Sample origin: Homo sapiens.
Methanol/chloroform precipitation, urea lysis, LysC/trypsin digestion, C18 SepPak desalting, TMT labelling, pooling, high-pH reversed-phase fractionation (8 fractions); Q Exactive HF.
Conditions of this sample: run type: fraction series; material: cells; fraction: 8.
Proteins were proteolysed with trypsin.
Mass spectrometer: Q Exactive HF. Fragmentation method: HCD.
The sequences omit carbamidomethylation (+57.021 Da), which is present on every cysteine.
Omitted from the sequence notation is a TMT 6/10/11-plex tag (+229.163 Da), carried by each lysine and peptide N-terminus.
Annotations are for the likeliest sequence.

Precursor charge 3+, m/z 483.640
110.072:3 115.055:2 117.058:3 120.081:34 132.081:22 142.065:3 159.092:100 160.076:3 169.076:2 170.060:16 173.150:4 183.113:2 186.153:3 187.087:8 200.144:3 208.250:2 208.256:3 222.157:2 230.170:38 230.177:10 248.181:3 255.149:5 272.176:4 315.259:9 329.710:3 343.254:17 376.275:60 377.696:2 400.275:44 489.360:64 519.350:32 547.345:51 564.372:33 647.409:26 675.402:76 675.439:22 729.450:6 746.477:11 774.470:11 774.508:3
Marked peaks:
* 376.275 = y(1) +K
* 489.360 = y(2) +L
* 675.439 = y(3) +W
* 774.508 = y(4) +V
* 343.254 = b(1) +L
* 400.275 = b(2) +G
* 547.345 = b(3) +F
* 675.402 = b(4) +Q
* 774.470 = b(5) +V
* 329.710 = y(3)-NH3(2+)
* 315.259 = a(1)
* 519.350 = a(3)
* 647.409 = a(4)
* 746.477 = a(5)
* 120.081 = F immonium
* 159.092 = W immonium
* 230.170 = whole tag
Suggested sequence: LGFQVWLK
Confidence in the match: 0.99
Modified residues: only the fixed ones | Monoisotopic mass: 1447.8957 Da | Intensity explained: 81% | Bonds covered: 7 of 7 | Observed mass: 1447.898 Da